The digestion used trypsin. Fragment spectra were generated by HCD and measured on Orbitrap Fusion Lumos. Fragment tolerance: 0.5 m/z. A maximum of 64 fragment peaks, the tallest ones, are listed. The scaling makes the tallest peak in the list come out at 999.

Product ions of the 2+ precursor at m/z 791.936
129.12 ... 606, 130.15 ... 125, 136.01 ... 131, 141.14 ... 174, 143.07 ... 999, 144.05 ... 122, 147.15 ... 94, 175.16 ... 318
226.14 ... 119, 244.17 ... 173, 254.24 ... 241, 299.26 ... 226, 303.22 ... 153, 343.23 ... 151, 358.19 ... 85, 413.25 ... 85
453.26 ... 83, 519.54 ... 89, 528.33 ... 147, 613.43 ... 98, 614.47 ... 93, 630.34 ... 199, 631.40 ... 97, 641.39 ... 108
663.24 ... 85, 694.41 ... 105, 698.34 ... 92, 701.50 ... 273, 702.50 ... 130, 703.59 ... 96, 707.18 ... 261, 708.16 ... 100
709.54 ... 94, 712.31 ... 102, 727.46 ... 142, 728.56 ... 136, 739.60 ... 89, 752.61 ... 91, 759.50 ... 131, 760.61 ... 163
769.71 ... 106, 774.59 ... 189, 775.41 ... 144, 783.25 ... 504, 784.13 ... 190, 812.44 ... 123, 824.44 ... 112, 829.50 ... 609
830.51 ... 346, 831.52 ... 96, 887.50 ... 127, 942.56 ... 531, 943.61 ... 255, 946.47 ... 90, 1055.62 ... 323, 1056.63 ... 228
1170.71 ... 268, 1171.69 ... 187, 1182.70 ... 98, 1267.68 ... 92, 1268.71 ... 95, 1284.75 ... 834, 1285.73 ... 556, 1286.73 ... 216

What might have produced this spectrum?
[+57.0215]-LKNDLIQANNQVR, highly likely, 85%

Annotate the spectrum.
a1+ (143.07) | y11+ (1284.75) | y7+ (829.50) | y11+ M+1 (1285.73) | y8+ (942.56) | p-H2O++ (783.25) | y7+ M+1 (830.51) | y9+ (1055.62) | y1+ (175.16) | y6+ (701.50) | y10+ (1170.71) | y12++ (707.18) | y8+ M+1 (943.61) | y9+ M+1 (1056.63) | b2+ (299.26) | y5+ (630.34) | y10+ M+1 (1171.69) | b4+ (528.33) | y6+ M+1 (702.50) | y7-NH3+ (812.44) | b5+ (641.39) | a5+ (613.43) | y5+ M+1 (631.40) | y11-NH3+ (1267.68) | b3+ (413.25)

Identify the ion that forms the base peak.
What appears at m/z 143.07 is a1+, namely the first residue (L), charge 1+, minus CO.